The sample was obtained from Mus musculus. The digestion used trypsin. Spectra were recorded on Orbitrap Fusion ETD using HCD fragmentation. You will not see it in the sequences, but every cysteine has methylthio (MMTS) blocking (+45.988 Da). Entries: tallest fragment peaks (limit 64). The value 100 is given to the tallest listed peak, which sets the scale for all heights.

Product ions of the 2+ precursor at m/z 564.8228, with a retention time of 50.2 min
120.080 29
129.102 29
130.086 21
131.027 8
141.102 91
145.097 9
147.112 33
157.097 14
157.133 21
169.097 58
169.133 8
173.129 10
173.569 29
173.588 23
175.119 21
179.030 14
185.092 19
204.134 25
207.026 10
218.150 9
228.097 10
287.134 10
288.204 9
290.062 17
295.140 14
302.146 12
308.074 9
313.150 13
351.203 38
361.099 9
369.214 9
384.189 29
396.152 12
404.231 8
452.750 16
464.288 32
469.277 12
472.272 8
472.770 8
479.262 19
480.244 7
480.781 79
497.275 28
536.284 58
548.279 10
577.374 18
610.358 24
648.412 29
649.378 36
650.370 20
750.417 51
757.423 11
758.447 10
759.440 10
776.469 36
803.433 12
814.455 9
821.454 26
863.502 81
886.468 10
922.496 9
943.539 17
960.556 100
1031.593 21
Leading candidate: PAPSQALLFGK - very high, 99%
Calculated mass: 1127.6339 Da
Mass error: -2.5 ppm
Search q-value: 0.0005
Neutral mass: 1127.631 Da
Residues whose order the peaks leave open: none
Ions assigned:
120.080 29 [imm(F)]
129.102 29 [y1-H2O]
130.086 21 [y1-NH3]
131.027 8 [unknown]
141.102 91 [a2]
145.097 9 [unknown]
147.112 33 [y1]
157.097 14 [int. PS-CO]
157.133 21 [unknown]
169.097 58 [b2]
169.133 8 [unknown]
173.129 10 [unknown]
173.569 29 [unknown]
173.588 23 [unknown]
175.119 21 [unknown]
179.030 14 [unknown]
185.092 19 [int. PS]
204.134 25 [y2]
207.026 10 [unknown]
218.150 9 [unknown]
228.097 10 [unknown]
287.134 10 [int. SQA]
288.204 9 [unknown]
290.062 17 [unknown]
295.140 14 [int. PSQ-H2O]
302.146 12 [unknown]
308.074 9 [unknown]
313.150 13 [int. PSQ]
351.203 38 [y3]
361.099 9 [unknown]
369.214 9 [unknown]
384.189 29 [int. APSQ]
396.152 12 [unknown]
404.231 8 [unknown]
452.750 16 [unknown]
464.288 32 [y4]
469.277 12 [unknown]
472.272 8 [y9-NH3^2]
472.770 8 [y9-NH3^2+i]
479.262 19 [unknown]
480.244 7 [unknown]
480.781 79 [y9^2]
497.275 28 [int. PSQAL]
536.284 58 [unknown]
548.279 10 [unknown]
577.374 18 [y5]
610.358 24 [int. PSQALL]
648.412 29 [y6]
649.378 36 [unknown]
650.370 20 [unknown]
750.417 51 [unknown]
757.423 11 [unknown]
758.447 10 [unknown]
759.440 10 [y7-NH3]
776.469 36 [y7]
803.433 12 [unknown]
814.455 9 [unknown]
821.454 26 [unknown]
863.502 81 [y8]
886.468 10 [unknown]
922.496 9 [unknown]
943.539 17 [y9-NH3]
960.556 100 [y9]
1031.593 21 [y10]